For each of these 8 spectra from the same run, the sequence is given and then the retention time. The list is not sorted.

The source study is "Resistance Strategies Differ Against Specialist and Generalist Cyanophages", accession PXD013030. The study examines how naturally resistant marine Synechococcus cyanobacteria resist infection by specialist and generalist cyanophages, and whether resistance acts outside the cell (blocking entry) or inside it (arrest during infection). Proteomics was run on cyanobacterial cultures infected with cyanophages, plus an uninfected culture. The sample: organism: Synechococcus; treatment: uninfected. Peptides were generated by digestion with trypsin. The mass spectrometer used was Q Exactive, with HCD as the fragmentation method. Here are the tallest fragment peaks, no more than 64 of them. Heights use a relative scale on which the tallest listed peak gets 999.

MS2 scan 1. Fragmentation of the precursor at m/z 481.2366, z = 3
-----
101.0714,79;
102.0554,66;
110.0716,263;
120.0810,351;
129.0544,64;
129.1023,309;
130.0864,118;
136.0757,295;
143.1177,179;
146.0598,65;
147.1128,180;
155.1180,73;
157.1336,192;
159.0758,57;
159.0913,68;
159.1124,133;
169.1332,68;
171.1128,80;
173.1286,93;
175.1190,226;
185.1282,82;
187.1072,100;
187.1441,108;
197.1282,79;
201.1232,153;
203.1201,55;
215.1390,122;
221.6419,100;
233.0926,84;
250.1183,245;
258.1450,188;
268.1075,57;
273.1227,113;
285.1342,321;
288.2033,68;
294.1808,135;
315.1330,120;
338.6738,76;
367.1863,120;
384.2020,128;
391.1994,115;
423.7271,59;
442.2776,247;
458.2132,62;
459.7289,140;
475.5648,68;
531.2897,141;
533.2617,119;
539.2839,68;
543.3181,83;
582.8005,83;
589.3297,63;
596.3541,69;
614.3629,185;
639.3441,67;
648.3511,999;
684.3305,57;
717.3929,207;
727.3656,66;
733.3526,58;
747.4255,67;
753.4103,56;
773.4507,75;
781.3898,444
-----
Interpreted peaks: imm(Q) (101.0714), imm(H) (110.0716), imm(F) (120.0810), y1-H2O (129.1023), y1-NH3 (130.0864), imm(Y) (136.0757), y1 (147.1128), a2 (250.1183), int. VFH (384.2020), y6++ (391.1994), y7++ (459.7289), prec-NH3+++ (475.5648), y8++ (533.2617), y9++ (582.8005), y5 (684.3305), y6-CH4SO (717.3929), y6 (781.3898)
Proposed peptide: NYVFHPYQM[+15.9949]VK
Assignment confidence: confident, 99%
Eluted at 101.6 min

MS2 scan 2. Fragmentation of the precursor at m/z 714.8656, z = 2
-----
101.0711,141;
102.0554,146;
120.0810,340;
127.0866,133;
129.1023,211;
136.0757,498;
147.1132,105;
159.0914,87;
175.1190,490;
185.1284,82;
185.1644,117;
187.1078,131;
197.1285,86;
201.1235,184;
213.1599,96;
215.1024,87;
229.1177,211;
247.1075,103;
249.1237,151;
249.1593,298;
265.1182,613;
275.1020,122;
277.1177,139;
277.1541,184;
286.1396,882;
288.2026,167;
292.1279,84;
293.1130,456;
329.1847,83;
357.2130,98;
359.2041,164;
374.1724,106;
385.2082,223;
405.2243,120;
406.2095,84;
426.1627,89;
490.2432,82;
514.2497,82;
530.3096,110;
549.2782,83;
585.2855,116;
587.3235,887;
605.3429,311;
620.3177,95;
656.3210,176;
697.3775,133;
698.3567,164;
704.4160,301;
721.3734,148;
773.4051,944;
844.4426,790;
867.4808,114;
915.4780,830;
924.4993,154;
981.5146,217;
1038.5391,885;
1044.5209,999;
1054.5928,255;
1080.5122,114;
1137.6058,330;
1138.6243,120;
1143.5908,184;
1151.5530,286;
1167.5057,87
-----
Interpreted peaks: imm(Q) (101.0711), imm(E) (102.0554), imm(W) (159.0914), y1 (175.1190), int. IV-CO (185.1644), int. DI-CO (201.1235), int. IV (213.1599), int. DI (229.1177), b3 (286.1396), y2 (288.2026), a4 (357.2130), b4 (385.2082), b5 (514.2497), y4 (530.3096), b6 (585.2855), y5 (587.3235), b7 (656.3210), y6 (773.4051), y7 (844.4426), y8 (915.4780), y9 (1044.5209), y10 (1143.5908)
Proposed peptide: GDIVEAAWGNQIR
Assignment confidence: confident, 99%
Eluted at 150.3 min

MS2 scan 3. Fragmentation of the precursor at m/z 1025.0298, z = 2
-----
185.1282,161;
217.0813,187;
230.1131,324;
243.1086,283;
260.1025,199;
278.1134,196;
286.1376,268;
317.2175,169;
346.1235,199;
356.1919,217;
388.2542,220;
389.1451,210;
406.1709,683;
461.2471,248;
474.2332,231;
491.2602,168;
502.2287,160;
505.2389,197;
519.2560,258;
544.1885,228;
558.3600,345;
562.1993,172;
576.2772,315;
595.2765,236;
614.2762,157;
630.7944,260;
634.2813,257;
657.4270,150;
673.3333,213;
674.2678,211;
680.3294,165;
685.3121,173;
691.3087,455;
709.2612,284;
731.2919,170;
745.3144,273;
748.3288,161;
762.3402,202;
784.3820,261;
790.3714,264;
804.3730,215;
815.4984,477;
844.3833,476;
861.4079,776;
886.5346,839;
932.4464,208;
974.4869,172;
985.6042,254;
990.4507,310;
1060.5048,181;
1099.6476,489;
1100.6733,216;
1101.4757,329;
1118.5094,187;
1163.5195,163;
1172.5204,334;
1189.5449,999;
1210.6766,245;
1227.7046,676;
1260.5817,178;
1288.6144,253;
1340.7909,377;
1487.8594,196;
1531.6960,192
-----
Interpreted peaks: b2 (217.0813), int. AGT (230.1131), y3 (317.2175), int. ESE (346.1235), int. IQN (356.1919), y4 (388.2542), b5-H2O (544.1885), y6 (558.3600), b5 (562.1993), y7 (657.4270), b6 (709.2612), y9 (815.4984), y10 (886.5346), y11 (985.6042), y12 (1099.6476), b10 (1163.5195), y13-NH3 (1210.6766), y13 (1227.7046), y14 (1340.7909), y15 (1487.8594), b15-NH3 (1531.6960)
Proposed peptide: SESEEFIQNVAGTVGLAAVK
Assignment confidence: confident, 98%
Eluted at 211.8 min

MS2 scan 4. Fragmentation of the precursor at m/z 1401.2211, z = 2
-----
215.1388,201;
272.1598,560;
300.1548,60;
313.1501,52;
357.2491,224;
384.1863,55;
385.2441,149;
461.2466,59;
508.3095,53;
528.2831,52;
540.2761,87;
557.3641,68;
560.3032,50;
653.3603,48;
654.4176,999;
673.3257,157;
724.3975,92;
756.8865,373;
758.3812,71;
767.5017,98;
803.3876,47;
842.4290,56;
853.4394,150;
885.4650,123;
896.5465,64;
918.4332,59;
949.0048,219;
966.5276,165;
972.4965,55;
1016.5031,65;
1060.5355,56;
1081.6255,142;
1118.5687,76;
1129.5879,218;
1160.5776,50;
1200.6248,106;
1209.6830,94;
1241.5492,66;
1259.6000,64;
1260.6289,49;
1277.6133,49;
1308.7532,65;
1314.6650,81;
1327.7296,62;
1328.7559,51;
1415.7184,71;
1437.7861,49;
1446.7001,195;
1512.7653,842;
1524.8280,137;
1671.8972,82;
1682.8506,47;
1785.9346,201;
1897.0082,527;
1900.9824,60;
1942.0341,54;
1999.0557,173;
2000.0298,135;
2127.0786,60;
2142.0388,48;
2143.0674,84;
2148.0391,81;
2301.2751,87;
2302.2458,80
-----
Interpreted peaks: a3 (272.1598), b3 (300.1548), int. PPSIL (508.3095), b5-H2O (528.2831), y5 (557.3641), y6 (654.4176), y7 (767.5017), b7 (803.3876), y8 (896.5465), b10 (1016.5031), y10 (1081.6255), y11 (1209.6830), b12-H2O (1259.6000), b12 (1277.6133), y12 (1308.7532), y13 (1437.7861), y14 (1524.8280), y15 (1671.8972), y16 (1785.9346), y18 (1942.0341), y19 (1999.0557), b20 (2148.0391)
Proposed peptide: EGLVFEQGGVNFSEVQGQELPPSILK
Assignment confidence: confident, 99%
Eluted at 213.2 min

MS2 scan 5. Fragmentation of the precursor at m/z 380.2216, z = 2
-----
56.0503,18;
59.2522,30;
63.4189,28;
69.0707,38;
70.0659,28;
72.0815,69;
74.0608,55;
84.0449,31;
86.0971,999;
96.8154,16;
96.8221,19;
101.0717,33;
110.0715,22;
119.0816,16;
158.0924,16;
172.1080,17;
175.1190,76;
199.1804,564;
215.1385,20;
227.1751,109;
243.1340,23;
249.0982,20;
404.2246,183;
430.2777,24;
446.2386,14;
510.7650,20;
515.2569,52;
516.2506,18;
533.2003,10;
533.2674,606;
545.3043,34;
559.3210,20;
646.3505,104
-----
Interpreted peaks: imm(T) (74.0608), imm(E-H2O) (84.0449), imm(L/I) (86.0971), y1-NH3 (158.0924), y1 (175.1190), a2 (199.1804), int. IE-CO (215.1385), b2 (227.1751), int. IE (243.1340), y4 (404.2246), y5-H2O (515.2569), y5 (533.2674), y6 (646.3505)
Proposed peptide: IIEGTAR
Assignment confidence: fairly confident, 95%
Eluted at 45.6 min

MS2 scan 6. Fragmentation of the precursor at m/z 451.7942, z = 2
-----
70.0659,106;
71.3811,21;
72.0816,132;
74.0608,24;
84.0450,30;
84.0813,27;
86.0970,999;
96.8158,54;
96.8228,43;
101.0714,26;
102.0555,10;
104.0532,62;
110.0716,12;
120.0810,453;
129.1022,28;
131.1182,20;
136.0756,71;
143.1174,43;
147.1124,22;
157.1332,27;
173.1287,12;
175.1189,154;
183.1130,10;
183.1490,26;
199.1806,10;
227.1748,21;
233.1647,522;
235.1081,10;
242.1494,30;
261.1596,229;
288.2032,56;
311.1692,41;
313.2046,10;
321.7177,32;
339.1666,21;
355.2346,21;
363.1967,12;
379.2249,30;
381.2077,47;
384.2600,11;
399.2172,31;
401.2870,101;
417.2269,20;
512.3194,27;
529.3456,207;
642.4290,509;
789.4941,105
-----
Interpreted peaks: imm(Q-NH3) (84.0450), imm(L/I) (86.0970), imm(Q) (101.0714), imm(F) (120.0810), y1 (175.1189), int. LL-CO (199.1806), int. LL (227.1748), a2 (233.1647), int. LQ (242.1494), b2 (261.1596), y2 (288.2032), y5-NH3++ (313.2046), y5++ (321.7177), int. LQL (355.2346), y3-NH3 (384.2600), y3 (401.2870), y4-NH3 (512.3194), y4 (529.3456), y5 (642.4290), y6 (789.4941)
Proposed peptide: LFLQLLR
Assignment confidence: confident, 99%
Eluted at 186.1 min

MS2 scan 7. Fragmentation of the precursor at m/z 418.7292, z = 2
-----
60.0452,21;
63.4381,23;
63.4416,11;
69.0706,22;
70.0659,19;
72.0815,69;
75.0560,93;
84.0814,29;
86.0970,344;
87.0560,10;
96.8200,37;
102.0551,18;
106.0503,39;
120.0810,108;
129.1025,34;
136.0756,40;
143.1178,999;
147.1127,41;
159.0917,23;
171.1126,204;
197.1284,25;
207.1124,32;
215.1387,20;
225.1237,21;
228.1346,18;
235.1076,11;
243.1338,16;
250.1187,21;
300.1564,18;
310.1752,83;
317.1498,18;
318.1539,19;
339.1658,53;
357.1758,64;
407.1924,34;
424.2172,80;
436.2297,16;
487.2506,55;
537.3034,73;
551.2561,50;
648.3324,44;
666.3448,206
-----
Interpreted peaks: imm(K-NH3) (84.0814), imm(L/I) (86.0970), imm(N) (87.0560), imm(E) (102.0551), y1-H2O (129.1025), imm(Y) (136.0756), a2 (143.1178), y1 (147.1127), b2 (171.1126), int. IE-CO (215.1387), int. IE-H2O (225.1237), int. LN (228.1346), int. IE (243.1338), b3 (300.1564), y2 (310.1752), int. ELN-H2O (339.1658), int. ELN (357.1758), y3-NH3 (407.1924), y3 (424.2172), y4 (537.3034), y5-H2O (648.3324), y5 (666.3448)
Proposed peptide: GIELNYK
Assignment confidence: confident, 99%
Eluted at 92.4 min

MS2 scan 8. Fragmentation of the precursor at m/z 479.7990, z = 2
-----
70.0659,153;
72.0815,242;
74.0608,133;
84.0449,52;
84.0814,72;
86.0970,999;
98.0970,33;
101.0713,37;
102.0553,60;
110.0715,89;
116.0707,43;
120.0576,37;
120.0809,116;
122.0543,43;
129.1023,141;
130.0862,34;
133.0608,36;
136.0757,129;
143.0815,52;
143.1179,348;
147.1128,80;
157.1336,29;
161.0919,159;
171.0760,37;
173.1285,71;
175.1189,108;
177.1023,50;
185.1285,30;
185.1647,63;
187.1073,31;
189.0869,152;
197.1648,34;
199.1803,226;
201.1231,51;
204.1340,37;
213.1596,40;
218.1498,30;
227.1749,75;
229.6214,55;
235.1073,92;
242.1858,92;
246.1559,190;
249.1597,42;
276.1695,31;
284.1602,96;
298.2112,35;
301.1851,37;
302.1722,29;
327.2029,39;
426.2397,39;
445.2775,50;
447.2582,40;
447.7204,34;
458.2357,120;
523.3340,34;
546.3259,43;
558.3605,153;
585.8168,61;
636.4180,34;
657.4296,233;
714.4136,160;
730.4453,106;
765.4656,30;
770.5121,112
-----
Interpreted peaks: imm(V) (72.0815), a1 (74.0608), imm(K-NH3) (84.0814), imm(L/I) (86.0970), y1-H2O (129.1023), y1-NH3 (130.0862), y1 (147.1128), int. LA-CO (157.1336), a2 (161.0919), b2-H2O (171.0760), int. LA (185.1285), int. IV-CO (185.1647), b2 (189.0869), y2-NH3 (201.1231), int. IV (213.1596), y2 (218.1498), b3-H2O (284.1602), b3 (302.1722), int. VLN (327.2029), y4 (445.2775), y5 (558.3605), y6 (657.4296), y7 (770.5121)
Proposed peptide: TSIVLNLAK
Assignment confidence: confident, 99%
Likely interfering peptide: LIALVGSVGK [z=2] - y2 (204.1340), b2 (227.1749), b3 (298.2112), y5 (447.2582), y6 (546.3259), y8 (730.4453)
Eluted at 126.0 min